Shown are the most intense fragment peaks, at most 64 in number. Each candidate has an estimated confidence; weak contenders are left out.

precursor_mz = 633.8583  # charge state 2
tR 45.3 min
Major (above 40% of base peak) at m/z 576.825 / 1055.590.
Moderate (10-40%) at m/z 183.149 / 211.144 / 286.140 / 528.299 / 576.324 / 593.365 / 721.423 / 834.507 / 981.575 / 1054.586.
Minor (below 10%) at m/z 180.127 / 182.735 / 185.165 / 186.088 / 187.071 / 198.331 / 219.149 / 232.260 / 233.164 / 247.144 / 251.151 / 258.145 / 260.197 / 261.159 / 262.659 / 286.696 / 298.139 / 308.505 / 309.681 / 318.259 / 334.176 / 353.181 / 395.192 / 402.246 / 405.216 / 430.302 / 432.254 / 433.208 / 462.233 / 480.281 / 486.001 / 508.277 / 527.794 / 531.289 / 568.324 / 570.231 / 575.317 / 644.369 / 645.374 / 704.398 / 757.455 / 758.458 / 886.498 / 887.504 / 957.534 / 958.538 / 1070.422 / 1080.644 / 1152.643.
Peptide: ADVFLQYGLIK, probability 0.99
Elemental formula: C61H95N13O16 | Monoisotopic mass: 1265.7020 Da | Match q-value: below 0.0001 | Protein: Amidohydrolase-related domain-containing protein (CTHT_0019320, G0S318) | Protein positions: 151-161 | Organism: Chaetomium thermophilum
What each peak is: 260.197 [y2], 430.302 [y4], 593.365 [y5], 721.423 [y6], 834.507 [y7], 981.575 [y8], 1080.644 [y9], 187.071 [b2], 286.140 [b3], 433.208 [b4], 704.398 [y6-NH3], 258.145 [a3], 405.216 [a4], 334.176 [int YGL], 462.233 [int LQYG]
Probably mixed in: IPPAELLEGLGR (2+), giving 211.144 [b2], 402.246 [y4], 508.277 [b5], 531.289 [y5], 644.369 [y6], 757.455 [y7], 886.498 [y8], 957.534 [y9], 1054.586 [y10]

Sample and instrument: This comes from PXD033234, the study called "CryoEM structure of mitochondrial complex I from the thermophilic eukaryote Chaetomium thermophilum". The sample under study is from Thermochaetoides thermophila. Conditions of this sample: material: purified mitochondrial complex I. Digested with trypsin. Fragmentation was carried out by HCD, with Orbitrap Fusion Lumos as the instrument.